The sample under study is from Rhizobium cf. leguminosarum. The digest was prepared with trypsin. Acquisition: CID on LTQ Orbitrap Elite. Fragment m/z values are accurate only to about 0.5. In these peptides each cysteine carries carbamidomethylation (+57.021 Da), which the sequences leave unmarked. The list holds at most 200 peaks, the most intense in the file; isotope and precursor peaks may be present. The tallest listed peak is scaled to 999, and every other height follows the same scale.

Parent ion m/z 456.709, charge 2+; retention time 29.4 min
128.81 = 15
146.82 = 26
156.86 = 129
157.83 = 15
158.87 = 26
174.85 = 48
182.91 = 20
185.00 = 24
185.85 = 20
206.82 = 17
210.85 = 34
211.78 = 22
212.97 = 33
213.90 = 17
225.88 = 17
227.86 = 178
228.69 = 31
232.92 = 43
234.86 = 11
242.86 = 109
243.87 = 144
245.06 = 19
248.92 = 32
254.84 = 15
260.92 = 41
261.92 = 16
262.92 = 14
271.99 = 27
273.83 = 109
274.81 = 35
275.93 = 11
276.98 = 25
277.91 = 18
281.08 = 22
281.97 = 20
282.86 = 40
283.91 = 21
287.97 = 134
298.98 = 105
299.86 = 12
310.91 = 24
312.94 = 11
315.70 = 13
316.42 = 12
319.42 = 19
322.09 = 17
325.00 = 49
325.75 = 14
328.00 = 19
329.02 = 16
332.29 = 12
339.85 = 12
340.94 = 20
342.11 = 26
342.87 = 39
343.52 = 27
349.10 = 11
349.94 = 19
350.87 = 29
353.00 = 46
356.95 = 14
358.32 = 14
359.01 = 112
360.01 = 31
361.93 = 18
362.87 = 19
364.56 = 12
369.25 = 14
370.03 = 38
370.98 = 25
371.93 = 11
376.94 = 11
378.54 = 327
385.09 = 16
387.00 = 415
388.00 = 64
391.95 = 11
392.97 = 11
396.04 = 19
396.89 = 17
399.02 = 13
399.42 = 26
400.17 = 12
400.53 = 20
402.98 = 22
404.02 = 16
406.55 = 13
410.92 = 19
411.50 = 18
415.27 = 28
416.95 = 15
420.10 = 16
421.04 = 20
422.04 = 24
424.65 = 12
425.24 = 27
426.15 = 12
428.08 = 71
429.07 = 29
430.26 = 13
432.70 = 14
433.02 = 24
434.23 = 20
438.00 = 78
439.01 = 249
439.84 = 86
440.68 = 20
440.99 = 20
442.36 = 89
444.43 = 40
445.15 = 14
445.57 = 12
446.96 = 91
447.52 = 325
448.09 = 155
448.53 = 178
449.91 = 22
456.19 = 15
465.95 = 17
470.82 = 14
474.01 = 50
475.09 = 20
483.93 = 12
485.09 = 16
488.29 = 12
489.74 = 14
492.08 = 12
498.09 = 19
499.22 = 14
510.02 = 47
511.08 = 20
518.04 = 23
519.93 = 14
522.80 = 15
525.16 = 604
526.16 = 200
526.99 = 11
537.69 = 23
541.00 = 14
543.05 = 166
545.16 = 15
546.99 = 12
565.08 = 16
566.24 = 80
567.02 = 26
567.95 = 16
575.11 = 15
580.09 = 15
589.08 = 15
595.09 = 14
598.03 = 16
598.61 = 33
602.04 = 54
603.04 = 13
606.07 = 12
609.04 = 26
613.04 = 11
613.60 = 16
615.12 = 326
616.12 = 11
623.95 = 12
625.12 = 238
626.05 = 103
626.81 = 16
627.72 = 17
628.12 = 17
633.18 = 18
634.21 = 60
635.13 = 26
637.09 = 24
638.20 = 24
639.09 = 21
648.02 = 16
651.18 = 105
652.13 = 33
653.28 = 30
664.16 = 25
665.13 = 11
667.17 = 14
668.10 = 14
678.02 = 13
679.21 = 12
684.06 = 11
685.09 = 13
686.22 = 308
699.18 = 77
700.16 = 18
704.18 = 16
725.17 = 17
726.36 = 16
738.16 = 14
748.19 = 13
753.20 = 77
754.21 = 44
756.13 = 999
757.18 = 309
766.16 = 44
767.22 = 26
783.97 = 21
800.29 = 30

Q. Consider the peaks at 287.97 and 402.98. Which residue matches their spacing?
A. Difference 115.01, in line with aspartate (D) (residue mass 115.03).

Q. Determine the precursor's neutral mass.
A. 911.403 Da, which is the difference m/z − 1.00728 multiplied by 2.

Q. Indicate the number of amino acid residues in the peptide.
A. It has 8 residues.

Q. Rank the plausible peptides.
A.
1. GVMDAYEK (firm, 98%)

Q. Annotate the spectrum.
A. 756.13 = y6, 378.54 = y6^2, 447.52 = precursor-H2O^2, 757.18 = y6 13C, 439.01 = y3, 625.12 = y5, 287.97 = b3, 156.86 = b2, 626.05 = y5 13C, 439.84 = y3 13C, 474.01 = b5, 510.02 = y4, 766.16 = b7, 767.22 = b7 13C, 637.09 = b6, 422.04 = y3-NH3, 402.98 = b4, 511.08 = y4 13C, 421.04 = y3-H2O, 475.09 = b5 13C

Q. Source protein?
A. Fumarate hydratase class I (A4U53_07600, A0A179BBY6, Rhizobium leguminosarum), residues 128 to 135 (other genes whose proteins hold it: 17).